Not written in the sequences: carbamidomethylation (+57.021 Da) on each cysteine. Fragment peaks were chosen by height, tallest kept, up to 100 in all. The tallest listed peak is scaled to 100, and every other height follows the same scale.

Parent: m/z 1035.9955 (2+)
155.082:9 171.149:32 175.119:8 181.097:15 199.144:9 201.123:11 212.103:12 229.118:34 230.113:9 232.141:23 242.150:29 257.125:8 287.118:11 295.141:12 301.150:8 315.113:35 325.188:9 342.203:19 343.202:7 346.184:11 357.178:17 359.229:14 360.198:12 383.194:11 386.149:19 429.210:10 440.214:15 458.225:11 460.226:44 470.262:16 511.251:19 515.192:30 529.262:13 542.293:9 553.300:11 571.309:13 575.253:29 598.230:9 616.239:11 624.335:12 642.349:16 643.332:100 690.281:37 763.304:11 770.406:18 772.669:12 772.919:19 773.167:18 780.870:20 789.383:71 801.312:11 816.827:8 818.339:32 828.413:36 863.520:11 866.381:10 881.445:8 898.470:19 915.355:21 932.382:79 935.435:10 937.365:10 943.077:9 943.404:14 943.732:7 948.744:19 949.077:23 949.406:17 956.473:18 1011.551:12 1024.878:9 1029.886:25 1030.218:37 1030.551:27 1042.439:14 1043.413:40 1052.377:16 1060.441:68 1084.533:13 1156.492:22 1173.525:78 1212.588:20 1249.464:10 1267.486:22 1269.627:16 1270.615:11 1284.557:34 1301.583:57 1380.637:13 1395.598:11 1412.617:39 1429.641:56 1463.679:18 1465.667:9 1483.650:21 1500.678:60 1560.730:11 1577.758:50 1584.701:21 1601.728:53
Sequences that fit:
- IDLQTAQQLQNQDDNRGN - confident
Molecular formula: C82H135N29O34 | Calculated monoisotopic mass: 2069.9726 Da | Explained intensity: 51% | Backbone bonds with an ion: 14 of 17 | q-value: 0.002 | Residues the ladder does not order: I1-D2, R16-N18
Assigned peaks: 201.123 a2, 212.103 QT-18 internal, 229.118 b2, 230.113 QT internal, 242.150 LQ internal, 257.125 QQ internal, 301.150 QTA internal, 342.203 b3, 346.184 y3, 357.178 DLQ internal, 429.210 QTAQ internal, 458.225 DLQT internal, 460.226 y4, 470.262 b4, 553.300 b5-18, 571.309 b5, 575.253 y5, 624.335 b6-18, 642.349 b6, 690.281 y6, 770.406 b7, 801.312 y7-17, 818.339 y7, 881.445 b8-17, 898.470 b8, 915.355 y8-17, 932.382 y8, 1011.551 b9, 1042.439 y9-18, 1043.413 y9-17, 1060.441 y9, 1156.492 y10-17, 1173.525 y10, 1284.557 y11-17, 1301.583 y11, 1412.617 y12-17, 1429.641 y12, 1483.650 y13-17, 1500.678 y13, 1584.701 y14-17, 1601.728 y14

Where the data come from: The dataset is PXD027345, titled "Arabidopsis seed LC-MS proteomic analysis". The sample was taken from Arabidopsis thaliana. Recorded for this sample: strain: Columbia-0; material: germinating seeds; genotype: wild type; extract: total protein, chloroform/methanol precipitation, tryptic digest. Peptides were produced with trypsin as the protease. MS2 spectra: HCD, acquired on Q Exactive HF.